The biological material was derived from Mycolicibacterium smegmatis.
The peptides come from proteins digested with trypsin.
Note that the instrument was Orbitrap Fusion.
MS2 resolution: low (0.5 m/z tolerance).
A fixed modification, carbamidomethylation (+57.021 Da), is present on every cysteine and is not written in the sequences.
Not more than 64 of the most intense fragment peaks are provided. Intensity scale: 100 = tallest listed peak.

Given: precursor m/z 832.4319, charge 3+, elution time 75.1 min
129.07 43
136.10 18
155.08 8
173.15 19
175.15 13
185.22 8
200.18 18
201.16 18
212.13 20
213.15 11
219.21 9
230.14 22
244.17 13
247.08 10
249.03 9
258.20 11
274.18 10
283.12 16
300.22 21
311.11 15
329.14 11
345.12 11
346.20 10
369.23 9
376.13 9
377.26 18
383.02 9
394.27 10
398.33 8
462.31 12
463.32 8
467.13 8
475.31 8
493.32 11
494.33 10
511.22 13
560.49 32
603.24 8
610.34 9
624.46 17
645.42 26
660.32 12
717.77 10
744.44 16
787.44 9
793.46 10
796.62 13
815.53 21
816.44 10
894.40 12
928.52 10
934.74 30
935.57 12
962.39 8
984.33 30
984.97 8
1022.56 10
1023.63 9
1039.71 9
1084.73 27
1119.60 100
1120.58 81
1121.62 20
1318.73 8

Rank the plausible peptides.
* GATVSLVYLSADAKPGATGLESTMR (prob. 0.99)

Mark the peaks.
b2 = 129.07, immonium Y = 136.10, y1 = 175.15, b3-H2O = 212.13, b3 = 230.14, b4-H2O = 311.11, b4 = 329.14, b6-H2O = 511.22, y11^2 = 560.49, b7-H2O = 610.34, y12^2 = 624.46, y13^2 = 660.32, y7 = 793.46, y16^2 = 796.62, y8 = 894.40, y18^2 = 934.74, y19^2 = 984.33, y10 = 1022.56, y11 = 1119.60, y11 M+1 = 1120.58, y13 = 1318.73

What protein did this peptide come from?
3-oxoacyl-acyl-carrier protein reductase FabG4 (fabG4, I7G1P3), residues 151 to 175.

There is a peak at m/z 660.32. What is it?
m/z 660.32, ion y13^2, the last 13 residues (AKPGATGLESTMR), charge 2+.

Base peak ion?
The peak at m/z 1119.60 comes from y11, that is, the last 11 residues (PGATGLESTMR), charge 1+.